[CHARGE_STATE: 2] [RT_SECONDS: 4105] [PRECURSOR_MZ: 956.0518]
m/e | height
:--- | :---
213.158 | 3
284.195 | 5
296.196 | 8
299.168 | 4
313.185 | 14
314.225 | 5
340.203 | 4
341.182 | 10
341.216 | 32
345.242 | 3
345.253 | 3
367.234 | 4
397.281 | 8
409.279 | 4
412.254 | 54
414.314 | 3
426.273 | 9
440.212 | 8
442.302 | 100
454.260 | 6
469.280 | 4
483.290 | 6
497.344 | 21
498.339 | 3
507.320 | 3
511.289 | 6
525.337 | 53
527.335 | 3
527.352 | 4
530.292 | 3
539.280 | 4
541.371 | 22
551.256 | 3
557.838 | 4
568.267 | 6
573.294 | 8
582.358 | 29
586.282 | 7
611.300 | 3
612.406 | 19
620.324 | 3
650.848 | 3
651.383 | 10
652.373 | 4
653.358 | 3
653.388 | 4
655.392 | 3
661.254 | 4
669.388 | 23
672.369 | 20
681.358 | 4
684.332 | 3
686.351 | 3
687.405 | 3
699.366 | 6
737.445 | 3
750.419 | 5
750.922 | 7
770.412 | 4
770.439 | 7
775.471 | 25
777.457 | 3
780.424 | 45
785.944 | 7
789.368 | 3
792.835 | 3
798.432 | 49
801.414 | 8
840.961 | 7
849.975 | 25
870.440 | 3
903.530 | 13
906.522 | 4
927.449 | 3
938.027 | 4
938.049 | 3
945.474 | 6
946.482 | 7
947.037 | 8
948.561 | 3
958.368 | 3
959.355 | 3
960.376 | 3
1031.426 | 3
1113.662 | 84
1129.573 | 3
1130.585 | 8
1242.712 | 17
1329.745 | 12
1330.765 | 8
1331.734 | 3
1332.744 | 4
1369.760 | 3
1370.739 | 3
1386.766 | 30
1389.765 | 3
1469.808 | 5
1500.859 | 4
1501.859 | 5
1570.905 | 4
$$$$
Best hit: VLQALGSEPIQYAVPVVK, probability 99%
Formula: C89H147N21O25
Precursor error: +0.7 ppm
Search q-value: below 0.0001
Protein match: Unconventional myosin-Ic (MYO1C, O00159)
Residues whose order the peaks leave open: P9-I10, V16-K18
Annotation:
345.253 → y3
442.302 → y4
541.371 → y5
612.406 → y6
775.471 → y7
903.530 → y8
1113.662 → y10
1242.712 → y11
1329.745 → y12
1386.766 → y13
750.419 → y14++
1570.905 → y15
785.944 → y15++
849.975 → y16++
906.522 → y17++
213.158 → b2
341.216 → b3
412.254 → b4
525.337 → b5
582.358 → b6
669.388 → b7
798.432 → b8
1370.739 → b13
1469.808 → b14
1369.760 → y13-NH3
840.961 → y16-H2O++
507.320 → b5-H2O
651.383 → b7-H2O
652.373 → b7-NH3
780.424 → b8-H2O
497.344 → a5
770.439 → a8
947.037 → precursor-H2O++
296.196 → VPV internal
313.185 → LQA internal
367.234 → AVPV internal
426.273 → LQAL internal
672.369 → PIQYAV internal
750.922 → y14++ M+1

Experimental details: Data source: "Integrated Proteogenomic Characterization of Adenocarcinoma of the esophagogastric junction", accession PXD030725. This one is from Homo sapiens. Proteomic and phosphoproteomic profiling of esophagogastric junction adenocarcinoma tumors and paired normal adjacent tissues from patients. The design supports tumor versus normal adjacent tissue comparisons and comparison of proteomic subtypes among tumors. Recorded for this sample: material: esophagogastric junction tissue. The peptides come from proteins digested with trypsin. Mass spectrometer used: autoflex.